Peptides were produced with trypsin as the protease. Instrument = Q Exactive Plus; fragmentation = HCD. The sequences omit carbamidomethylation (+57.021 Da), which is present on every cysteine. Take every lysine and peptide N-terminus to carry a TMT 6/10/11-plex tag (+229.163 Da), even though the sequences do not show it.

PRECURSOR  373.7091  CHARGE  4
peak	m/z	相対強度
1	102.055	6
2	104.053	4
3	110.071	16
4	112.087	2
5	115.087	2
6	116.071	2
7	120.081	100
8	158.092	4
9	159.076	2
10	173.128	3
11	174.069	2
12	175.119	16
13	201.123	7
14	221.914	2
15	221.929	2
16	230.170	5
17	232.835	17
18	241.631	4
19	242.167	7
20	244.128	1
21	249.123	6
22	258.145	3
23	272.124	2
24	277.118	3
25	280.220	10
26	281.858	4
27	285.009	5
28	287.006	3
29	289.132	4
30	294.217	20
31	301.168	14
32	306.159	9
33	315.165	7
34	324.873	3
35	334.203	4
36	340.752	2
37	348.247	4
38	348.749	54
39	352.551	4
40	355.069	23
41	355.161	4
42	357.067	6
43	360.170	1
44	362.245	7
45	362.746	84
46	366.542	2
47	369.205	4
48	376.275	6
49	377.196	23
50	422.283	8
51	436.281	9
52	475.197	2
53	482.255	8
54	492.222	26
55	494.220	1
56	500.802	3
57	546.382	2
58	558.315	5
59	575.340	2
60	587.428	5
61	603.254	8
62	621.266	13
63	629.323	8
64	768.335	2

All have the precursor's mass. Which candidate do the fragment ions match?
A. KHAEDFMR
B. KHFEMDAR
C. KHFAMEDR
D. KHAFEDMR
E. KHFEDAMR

Candidate E.

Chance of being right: 0.99
Interpreted peaks: 102.06 [immonium E], 104.05 [immonium M], 110.07 [immonium H], 112.09 [immonium R-17], 120.08 [immonium F], 158.09 [y1-17], 175.12 [y1], 230.17 [cleaved tag], 242.17 [b2^3+], 249.12 [internal FE-28], 277.12 [internal FE], 289.13 [y2-17], 294.22 [b1^2+], 306.16 [y2], 334.20 [b4^3+], 360.17 [y3-17], 362.75 [b2^2+], 369.21 [precursor-18^4+], 377.20 [y3], 436.28 [b3^2+], 475.20 [y4-17], 492.22 [y4], 500.80 [b4^2+], 558.32 [b5^2+], 587.43 [b1], 603.25 [y5-18], 621.27 [y5], 768.34 [y6]